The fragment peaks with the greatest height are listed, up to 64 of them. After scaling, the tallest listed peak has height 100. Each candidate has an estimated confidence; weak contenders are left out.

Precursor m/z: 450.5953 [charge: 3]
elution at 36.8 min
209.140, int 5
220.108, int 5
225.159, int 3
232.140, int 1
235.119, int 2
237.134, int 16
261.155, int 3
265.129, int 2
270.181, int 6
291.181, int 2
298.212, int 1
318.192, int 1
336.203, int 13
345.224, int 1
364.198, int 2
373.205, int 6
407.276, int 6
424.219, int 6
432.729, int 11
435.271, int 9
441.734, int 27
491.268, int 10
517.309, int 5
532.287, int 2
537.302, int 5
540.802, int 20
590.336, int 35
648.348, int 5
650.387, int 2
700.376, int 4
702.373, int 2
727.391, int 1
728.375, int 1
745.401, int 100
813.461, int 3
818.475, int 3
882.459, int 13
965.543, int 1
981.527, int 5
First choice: GLVVVHPMTALGR
Probability: 0.99
Modifications: none
Calculated mass: 1348.7649 Da
Matched intensity: 87%
Backbone bonds with an ion: 9 of 12
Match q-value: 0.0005
Precursor neutral mass: 1348.764 Da
Stretches of unproven order: G1-L2, T9-A10, G12-R13
Annotated peaks:
209.14: int VH-28
232.14: y(2)
235.12: int HP
237.13: int VH
270.18: b(3)
298.21: int VVV
336.20: int VVH
345.22: y(3)
364.20: y(7)-18^2
373.21: y(7)^2
432.73: y(8)-18^2
435.27: int VVVH
441.73: y(8)^2
491.27: y(9)^2
517.31: y(5)
532.29: y(10)-17^2
540.80: y(10)^2
590.34: y(11)^2
648.35: y(6)
727.39: y(7)-18
728.38: y(7)-17
745.40: y(7)
882.46: y(8)
981.53: y(9)
Likely also present: AANKFPAIIYGGK, charge 3, m/z 450.59; its peaks: y(3) 261.16, y(4) 424.22, y(5) 537.30, y(6) 650.39, b(7) 700.38, b(8) 813.46, y(8) 818.48, y(9) 965.54

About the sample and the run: Protease: trypsin. MS/MS on Orbitrap Exploris 480, fragmentation by HCD.